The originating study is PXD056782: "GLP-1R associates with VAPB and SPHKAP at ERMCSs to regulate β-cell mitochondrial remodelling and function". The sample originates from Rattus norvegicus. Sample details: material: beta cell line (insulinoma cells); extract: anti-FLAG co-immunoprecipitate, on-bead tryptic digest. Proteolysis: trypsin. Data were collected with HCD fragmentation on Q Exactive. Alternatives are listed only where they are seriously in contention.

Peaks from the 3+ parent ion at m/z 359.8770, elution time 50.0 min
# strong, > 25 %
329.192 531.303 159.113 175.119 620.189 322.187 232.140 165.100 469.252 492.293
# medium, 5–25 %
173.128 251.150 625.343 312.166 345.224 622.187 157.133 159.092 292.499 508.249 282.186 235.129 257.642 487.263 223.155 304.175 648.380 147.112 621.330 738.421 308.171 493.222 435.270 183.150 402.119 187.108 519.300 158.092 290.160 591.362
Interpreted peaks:
175.119 y1 +R
232.140 y2 +G
329.192 y3 +P
165.100 y3(2+)
487.263 y5 +GT
322.187 b3 +AIH
435.270 b4 +L
492.293 b5 +G
591.362 b6 +V
648.380 b7 +G
158.092 y1-NH3
312.166 y3-NH3
469.252 y5-H2O
235.129 y5-H2O(2+)
625.343 y7-H2O
738.421 y8-H2O
304.175 b3-H2O
157.133 a2
223.155 internal IH-CO
251.150 internal IH
308.171 internal HLG
Top candidate: AIHLGVGTPGR
Chance of being right: 99%
Next best: none found
Modifications: none; Mass error: +0.1 ppm; Intensity explained: 58%; Backbone bonds with an ion: 8 of 10; Taxon: Rattus norvegicus; Measured neutral mass: 1076.609 Da; Residues the ladder does not order: A1-H3